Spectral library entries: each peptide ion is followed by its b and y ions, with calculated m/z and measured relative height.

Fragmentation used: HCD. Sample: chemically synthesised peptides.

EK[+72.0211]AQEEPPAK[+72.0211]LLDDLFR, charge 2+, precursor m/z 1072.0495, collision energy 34
175.119 (rel. int. 0.090) y1
322.187 (rel. int. 0.036) y2
330.166 (rel. int. 0.184) b2
401.203 (rel. int. 0.100) b3
435.271 (rel. int. 0.158) y3
529.262 (rel. int. 0.034) b4
550.298 (rel. int. 0.173) y4
630.353 (rel. int. 0.038) y10++
658.304 (rel. int. 0.042) b5
665.325 (rel. int. 0.061) y5
678.880 (rel. int. 0.244) y11++
778.409 (rel. int. 0.092) y6
787.347 (rel. int. 0.017) b6
891.493 (rel. int. 0.120) y7
1091.609 (rel. int. 0.062) y8
1162.647 (rel. int. 0.060) y9
1252.606 (rel. int. 0.012) b10
1259.699 (rel. int. 0.178) y10
1356.752 (rel. int. 1.000) y11
1365.690 (rel. int. 0.011) b11
1485.795 (rel. int. 0.108) y12
1614.837 (rel. int. 0.083) y13
1742.896 (rel. int. 0.035) y14
1813.933 (rel. int. 0.061) y15

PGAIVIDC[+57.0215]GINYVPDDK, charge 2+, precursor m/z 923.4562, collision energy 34
147.113 (rel. int. 0.088) y1
155.081 (rel. int. 0.194) b2
226.119 (rel. int. 0.768) b3
262.140 (rel. int. 0.355) y2
339.203 (rel. int. 0.508) b4
377.167 (rel. int. 0.084) y3
438.271 (rel. int. 0.302) b5
474.219 (rel. int. 1.000) y4
551.355 (rel. int. 0.079) b6
573.288 (rel. int. 0.113) y5
666.382 (rel. int. 0.069) b7
736.351 (rel. int. 0.034) y6
826.413 (rel. int. 0.024) b8
850.394 (rel. int. 0.073) y7
883.434 (rel. int. 0.033) b9
996.518 (rel. int. 0.040) b10
1020.500 (rel. int. 0.030) y9
1110.561 (rel. int. 0.060) b11
1180.530 (rel. int. 0.047) y10
1273.625 (rel. int. 0.046) b12
1295.557 (rel. int. 0.074) y11
1408.641 (rel. int. 0.085) y12
1507.710 (rel. int. 0.054) y13

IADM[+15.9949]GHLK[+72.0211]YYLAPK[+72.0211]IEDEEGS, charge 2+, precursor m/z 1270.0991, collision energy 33
106.050 (rel. int. 0.047) y1
163.071 (rel. int. 0.051) y2
292.114 (rel. int. 0.031) y3
300.155 (rel. int. 0.029) b3
504.212 (rel. int. 0.029) b5
536.183 (rel. int. 0.036) y5
640.803 (rel. int. 0.091) b10++
641.271 (rel. int. 0.362) b6
665.226 (rel. int. 0.041) y6
754.355 (rel. int. 0.490) b7
778.310 (rel. int. 0.112) y7
954.471 (rel. int. 0.779) b8
1075.479 (rel. int. 0.739) y9
1117.535 (rel. int. 0.596) b9
1146.516 (rel. int. 0.125) y10
1217.578 (rel. int. 0.206) b20++
1280.598 (rel. int. 0.654) b10
1393.682 (rel. int. 0.640) b11
1464.719 (rel. int. 1.000) b12
1761.888 (rel. int. 0.091) b14

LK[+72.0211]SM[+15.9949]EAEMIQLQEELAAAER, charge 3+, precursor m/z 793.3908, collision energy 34
175.119 (rel. int. 0.371) y1
201.123 (rel. int. 0.031) b3++
304.162 (rel. int. 0.115) y2
314.207 (rel. int. 0.153) b2
339.162 (rel. int. 0.043) b5++
374.681 (rel. int. 0.109) b6++
375.199 (rel. int. 0.273) y3
401.239 (rel. int. 0.067) b3
439.202 (rel. int. 0.145) b7++
446.236 (rel. int. 0.448) y4
504.722 (rel. int. 0.087) b8++
517.273 (rel. int. 0.587) y5
548.275 (rel. int. 0.045) b4
561.264 (rel. int. 0.049) b9++
630.357 (rel. int. 0.465) y6
677.317 (rel. int. 0.131) b5
681.836 (rel. int. 0.041) b11++
748.355 (rel. int. 0.137) b6
759.400 (rel. int. 0.566) y7
877.397 (rel. int. 0.700) b7
888.442 (rel. int. 1.000) y8
1008.438 (rel. int. 0.597) b8
1016.501 (rel. int. 0.959) y9
1121.522 (rel. int. 0.162) b9
1129.585 (rel. int. 0.729) y10
1249.580 (rel. int. 0.089) b10
1257.643 (rel. int. 0.359) y11
1362.664 (rel. int. 0.021) b11
1370.727 (rel. int. 0.065) y12
1501.768 (rel. int. 0.033) y13